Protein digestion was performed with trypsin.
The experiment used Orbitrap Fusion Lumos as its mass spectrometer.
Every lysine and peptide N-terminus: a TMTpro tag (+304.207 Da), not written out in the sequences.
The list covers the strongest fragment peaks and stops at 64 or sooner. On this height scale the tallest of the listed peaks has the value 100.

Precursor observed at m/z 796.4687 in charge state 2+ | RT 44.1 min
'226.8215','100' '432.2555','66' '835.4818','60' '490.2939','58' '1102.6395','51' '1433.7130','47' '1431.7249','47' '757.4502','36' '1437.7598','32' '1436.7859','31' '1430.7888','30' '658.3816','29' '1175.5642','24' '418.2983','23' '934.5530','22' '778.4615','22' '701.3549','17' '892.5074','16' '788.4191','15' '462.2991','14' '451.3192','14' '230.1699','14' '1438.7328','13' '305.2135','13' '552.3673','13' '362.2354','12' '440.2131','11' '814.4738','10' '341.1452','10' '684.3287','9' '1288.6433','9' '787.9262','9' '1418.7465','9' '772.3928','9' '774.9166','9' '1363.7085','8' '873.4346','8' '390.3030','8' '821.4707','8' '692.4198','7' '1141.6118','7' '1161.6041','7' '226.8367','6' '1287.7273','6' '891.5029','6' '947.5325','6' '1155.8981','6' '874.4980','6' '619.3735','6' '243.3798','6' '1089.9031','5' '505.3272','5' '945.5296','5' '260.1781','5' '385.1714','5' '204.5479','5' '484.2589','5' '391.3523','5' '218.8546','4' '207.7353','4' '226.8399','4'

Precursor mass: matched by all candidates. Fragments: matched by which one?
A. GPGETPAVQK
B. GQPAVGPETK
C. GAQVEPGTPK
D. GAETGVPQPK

The answer is B. Matched b and y ions by option: 3 for A, 12 for B, 3 for C and 3 for D.

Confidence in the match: high
Explained peaks: 305.2135: tag ion | 362.2354: b1+ | 385.1714: int. GPET | 451.3192: y1+ | 462.2991: a2+ | 490.2939: b2+ | 552.3673: y2+ | 658.3816: b4+ | 757.4502: b5+ | 778.4615: y4+ | 814.4738: b6+ | 835.4818: y5+ | 934.5530: y6+ | 1102.6395: y8+ | 1141.6118: b9+
Looks chimeric with: LSNTTAPGDAVSR (2+), giving 432.2555: y4+ | 505.3272: b2+ | 619.3735: b3+ | 701.3549: y7+ | 772.3928: y8+ | 821.4707: b5+ | 892.5074: b6+ | 1161.6041: b9+ | 1175.5642: y12+ | 1418.7465: b12+